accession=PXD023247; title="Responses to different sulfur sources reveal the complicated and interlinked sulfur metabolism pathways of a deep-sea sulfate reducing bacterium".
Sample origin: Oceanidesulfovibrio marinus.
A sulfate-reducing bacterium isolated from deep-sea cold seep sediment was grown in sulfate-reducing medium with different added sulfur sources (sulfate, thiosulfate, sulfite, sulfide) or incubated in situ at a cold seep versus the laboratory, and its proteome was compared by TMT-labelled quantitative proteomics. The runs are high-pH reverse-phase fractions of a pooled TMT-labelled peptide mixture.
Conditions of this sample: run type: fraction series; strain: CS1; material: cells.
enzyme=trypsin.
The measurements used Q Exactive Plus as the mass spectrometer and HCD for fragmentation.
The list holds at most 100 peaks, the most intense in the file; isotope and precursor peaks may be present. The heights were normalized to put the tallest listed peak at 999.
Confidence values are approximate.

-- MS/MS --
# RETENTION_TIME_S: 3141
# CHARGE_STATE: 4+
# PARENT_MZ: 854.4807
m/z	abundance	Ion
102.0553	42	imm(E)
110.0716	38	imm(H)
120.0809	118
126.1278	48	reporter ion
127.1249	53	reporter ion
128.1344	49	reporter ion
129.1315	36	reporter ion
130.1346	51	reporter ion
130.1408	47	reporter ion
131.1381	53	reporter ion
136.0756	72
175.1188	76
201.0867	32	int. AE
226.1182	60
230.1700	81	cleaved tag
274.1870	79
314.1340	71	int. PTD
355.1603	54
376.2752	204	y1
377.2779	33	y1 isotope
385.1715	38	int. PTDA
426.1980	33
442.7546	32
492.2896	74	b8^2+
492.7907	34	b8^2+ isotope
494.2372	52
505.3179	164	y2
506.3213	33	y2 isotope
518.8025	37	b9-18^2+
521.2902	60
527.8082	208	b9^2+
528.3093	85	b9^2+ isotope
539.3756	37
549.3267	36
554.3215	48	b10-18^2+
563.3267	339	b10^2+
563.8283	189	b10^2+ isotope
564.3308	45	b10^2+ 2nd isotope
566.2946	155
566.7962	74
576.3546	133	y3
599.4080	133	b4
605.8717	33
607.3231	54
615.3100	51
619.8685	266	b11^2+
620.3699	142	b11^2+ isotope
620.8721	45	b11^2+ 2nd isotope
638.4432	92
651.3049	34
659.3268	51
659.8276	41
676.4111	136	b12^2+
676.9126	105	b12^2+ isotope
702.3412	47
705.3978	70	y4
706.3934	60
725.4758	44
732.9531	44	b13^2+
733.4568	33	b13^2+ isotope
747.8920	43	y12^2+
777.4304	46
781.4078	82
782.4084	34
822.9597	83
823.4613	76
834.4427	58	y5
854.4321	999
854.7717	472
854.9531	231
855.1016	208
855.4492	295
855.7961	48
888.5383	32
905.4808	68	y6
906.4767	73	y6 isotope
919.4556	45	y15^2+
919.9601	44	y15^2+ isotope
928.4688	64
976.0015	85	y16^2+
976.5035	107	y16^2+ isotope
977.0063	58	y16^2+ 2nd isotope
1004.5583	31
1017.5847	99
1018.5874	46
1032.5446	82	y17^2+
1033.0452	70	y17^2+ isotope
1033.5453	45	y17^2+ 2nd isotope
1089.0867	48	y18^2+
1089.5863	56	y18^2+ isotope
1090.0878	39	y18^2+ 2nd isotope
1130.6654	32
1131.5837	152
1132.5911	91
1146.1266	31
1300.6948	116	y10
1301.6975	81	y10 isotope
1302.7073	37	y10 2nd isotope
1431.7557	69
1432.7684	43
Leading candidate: K(tmt)AGLPTDAAALLLIEVDGHPAQVAEEAEK(tmt)
Probability correct: 75%
Lower-ranked matches: (tmt)-KAGLPTDAAALLLIEVDGHPAQVAEEAEK(tmt), 25%